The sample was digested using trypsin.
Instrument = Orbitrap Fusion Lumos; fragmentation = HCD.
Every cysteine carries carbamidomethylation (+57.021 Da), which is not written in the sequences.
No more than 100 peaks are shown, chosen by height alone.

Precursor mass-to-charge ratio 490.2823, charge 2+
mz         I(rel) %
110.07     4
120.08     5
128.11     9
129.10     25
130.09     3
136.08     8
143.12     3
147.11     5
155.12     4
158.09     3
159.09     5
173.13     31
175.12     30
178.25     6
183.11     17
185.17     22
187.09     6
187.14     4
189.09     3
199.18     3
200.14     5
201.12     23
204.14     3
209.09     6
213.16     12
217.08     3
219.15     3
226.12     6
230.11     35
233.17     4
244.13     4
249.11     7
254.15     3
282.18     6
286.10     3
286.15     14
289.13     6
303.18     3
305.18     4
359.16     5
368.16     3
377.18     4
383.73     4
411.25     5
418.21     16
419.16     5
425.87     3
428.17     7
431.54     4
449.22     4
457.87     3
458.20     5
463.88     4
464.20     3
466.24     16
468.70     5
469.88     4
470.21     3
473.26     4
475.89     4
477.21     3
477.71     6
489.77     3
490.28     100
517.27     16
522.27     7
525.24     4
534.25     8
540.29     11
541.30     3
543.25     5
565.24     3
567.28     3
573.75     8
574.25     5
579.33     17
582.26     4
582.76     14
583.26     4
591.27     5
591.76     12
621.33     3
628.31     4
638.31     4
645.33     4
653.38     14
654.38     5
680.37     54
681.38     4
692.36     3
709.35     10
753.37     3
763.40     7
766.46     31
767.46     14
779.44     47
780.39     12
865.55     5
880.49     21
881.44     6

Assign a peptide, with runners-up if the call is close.
VTVTIYQR, 0.99

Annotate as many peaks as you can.
175.12 [y1+] | 303.18 [y2+] | 466.24 [y3+] | 579.33 [y4+] | 680.37 [y5+] | 779.44 [y6+] | 880.49 [y7+] | 201.12 [b2+] | 158.09 [y1-NH3+] | 286.15 [y2-NH3+] | 449.22 [y3-NH3+] | 183.11 [b2-H2O+] | 282.18 [b3-H2O+] | 173.13 [a2+] | 490.28 [precursor++] | 136.08 [imm(Y)] | 681.38 [y5+ iso1]
Further peaks fit a co-eluting peptide: VTAAADFTGK (2+, m/z 490.76): 147.11 [y1+] | 204.14 [y2+] | 305.18 [y3+] | 567.28 [y5+] | 638.31 [y6+] | 709.35 [y7+] | 780.39 [y8+] | 881.44 [y9+]